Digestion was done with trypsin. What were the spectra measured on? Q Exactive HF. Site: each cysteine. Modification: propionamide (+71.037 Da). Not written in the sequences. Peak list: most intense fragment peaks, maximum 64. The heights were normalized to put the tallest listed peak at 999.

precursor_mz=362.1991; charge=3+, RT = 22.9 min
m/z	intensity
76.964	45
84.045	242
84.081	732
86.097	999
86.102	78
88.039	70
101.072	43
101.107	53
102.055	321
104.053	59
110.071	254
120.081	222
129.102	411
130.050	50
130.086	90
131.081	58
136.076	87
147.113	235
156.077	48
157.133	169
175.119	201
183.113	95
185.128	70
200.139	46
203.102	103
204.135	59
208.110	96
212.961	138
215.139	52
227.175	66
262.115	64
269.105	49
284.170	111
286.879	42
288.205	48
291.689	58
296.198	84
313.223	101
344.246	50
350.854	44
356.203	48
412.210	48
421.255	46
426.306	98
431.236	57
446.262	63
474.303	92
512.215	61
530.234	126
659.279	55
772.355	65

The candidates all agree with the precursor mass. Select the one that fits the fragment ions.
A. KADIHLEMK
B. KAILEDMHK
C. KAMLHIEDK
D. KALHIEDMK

B, KAILEDMHK.

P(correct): 99%
Ions assigned: Imm-L/I (86.10), Imm-K-NH3 (84.08), y1-H2O (129.10), Imm-E (102.06), Imm-H (110.07), Imm-E-H2O (84.05), y1 (147.11), y4 (530.23), y2 (284.17), b3 (313.22), b4 (426.31), y3++ (208.11), b2-NH3 (183.11), y1-NH3 (130.09), b3-NH3 (296.20), Imm-D (88.04), y6 (772.36), Imm-M (104.05), y5 (659.28), a1 (101.11), b2 (200.14)